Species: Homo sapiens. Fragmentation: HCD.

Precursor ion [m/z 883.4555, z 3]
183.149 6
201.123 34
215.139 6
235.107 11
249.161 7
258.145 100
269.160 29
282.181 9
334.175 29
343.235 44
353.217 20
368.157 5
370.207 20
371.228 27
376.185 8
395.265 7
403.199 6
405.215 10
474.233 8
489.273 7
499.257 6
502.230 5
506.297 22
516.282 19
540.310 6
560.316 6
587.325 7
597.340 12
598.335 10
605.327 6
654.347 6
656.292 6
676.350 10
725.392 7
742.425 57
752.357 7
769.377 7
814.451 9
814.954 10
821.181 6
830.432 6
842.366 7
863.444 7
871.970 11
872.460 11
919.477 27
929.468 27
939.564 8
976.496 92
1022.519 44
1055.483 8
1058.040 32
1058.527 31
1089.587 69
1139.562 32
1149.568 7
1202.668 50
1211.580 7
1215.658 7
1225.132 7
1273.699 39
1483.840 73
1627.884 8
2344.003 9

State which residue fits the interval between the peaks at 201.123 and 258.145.
A residue mass of 57.021, that of glycine (G), matches the observed gap of 57.022.

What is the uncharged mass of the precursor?
The neutral mass is 2647.345 Da, from (m/z − 1.00728) × 3.

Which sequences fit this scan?
  SLGLYAWDDGSPLALLGGHQGGITHL (near certain)

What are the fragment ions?
269.16 is y2+ +HL, 370.21 is y3+ +T, 540.31 is y5+ +GI, 597.34 is y6+ +G, 725.39 is y7+ +Q, 919.48 is y9+ +GH, 976.50 is y10+ +G, 1089.59 is y11+ +L, 1202.67 is y12+ +L, 1273.70 is y13+ +A, 1483.84 is y15+ +PL, 742.43 is y15++, 1627.88 is y17+ +GS, 814.45 is y17++, 871.97 is y18++ +D, 929.47 is y19++ +D, 1022.52 is y20++ +W, 1058.04 is y21++ +A, 1139.56 is y22++ +Y, 201.12 is b2+ +SL, 258.15 is b3+ +G, 371.23 is b4+ +L, 605.33 is b6+ +YA, 863.44 is y18-NH3++, 353.22 is b4-H2O+, 516.28 is b5-H2O+, 587.33 is b6-H2O+, 343.24 is a4+, 215.14 is internal IT, 235.11 is internal YA, 282.18 is internal PLA, 334.18 is internal GLY, 395.27 is internal PLAL, 405.22 is internal GLYA, 814.95 is y17++ 13C

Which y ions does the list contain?
y2, y3, y5, y6, y7, y9, y10, y11, y12, y13, y15, y17, y18, y19, y20, y21 and y22.

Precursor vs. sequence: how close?
The error is +2.0 ppm relative to the theoretical m/z of 883.4538.

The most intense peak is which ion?
Identity of m/z 258.145: b3+ - the first 3 residues (SLG), charge 1+.